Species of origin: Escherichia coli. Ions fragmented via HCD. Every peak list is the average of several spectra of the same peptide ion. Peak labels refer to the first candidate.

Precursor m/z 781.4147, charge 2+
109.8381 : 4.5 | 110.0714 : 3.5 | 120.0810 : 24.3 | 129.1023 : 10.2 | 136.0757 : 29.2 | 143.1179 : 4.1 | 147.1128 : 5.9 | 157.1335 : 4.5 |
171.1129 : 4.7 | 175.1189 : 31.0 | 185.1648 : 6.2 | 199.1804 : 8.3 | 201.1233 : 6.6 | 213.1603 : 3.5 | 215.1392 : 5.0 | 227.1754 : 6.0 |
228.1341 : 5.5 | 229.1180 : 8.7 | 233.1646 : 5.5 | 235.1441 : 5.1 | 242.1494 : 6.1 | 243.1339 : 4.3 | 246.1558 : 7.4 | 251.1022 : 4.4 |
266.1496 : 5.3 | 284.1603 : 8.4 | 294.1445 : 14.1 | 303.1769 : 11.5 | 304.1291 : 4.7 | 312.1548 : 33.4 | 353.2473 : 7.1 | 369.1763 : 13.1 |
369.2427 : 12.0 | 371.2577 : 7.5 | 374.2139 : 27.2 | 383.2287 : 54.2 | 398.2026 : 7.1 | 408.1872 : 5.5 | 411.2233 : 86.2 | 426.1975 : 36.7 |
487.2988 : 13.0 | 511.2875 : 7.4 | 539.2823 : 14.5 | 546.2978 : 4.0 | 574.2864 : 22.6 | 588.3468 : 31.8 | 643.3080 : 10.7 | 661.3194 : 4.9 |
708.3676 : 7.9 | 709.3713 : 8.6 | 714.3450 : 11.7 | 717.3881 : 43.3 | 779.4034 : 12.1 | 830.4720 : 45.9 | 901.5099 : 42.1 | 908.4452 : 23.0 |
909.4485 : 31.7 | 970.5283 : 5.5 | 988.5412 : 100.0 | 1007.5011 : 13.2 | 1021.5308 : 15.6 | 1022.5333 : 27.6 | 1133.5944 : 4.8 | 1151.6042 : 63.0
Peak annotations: 175.12 -> y1 +R, 303.18 -> y2 +Q, 374.21 -> y3 +A, 487.30 -> y4 +L, 588.35 -> y5 +T, 717.39 -> y6 +E, 830.47 -> y7 +L, 901.51 -> y8 +A, 988.54 -> y9 +S, 1151.60 -> y10 +Y, 312.15 -> b3 +E(pyro)SI, 411.22 -> b4 +V, 574.29 -> b5 +Y, 661.32 -> b6 +S, 970.53 -> y9-H2O, 1133.59 -> y10-H2O, 294.14 -> b3-H2O, 643.31 -> b6-H2O, 714.35 -> b7-H2O, 284.16 -> a3, 383.23 -> a4, 546.30 -> a5, 185.16 -> int(IV-CO), 201.12 -> int(SI), 213.16 -> int(IV), 215.14 -> int(TL), 243.13 -> int(LE), 251.10 -> int(YS), 136.08 -> imm(Y)
Proposed peptides:
#1 E(pyro)SIVYSALETLAQR	99%
Modified residues: cyclisation to pyroglutamate on E1; Calculated mass: 1560.8148 Da; Matched intensity: 66%; Taxon: Escherichia coli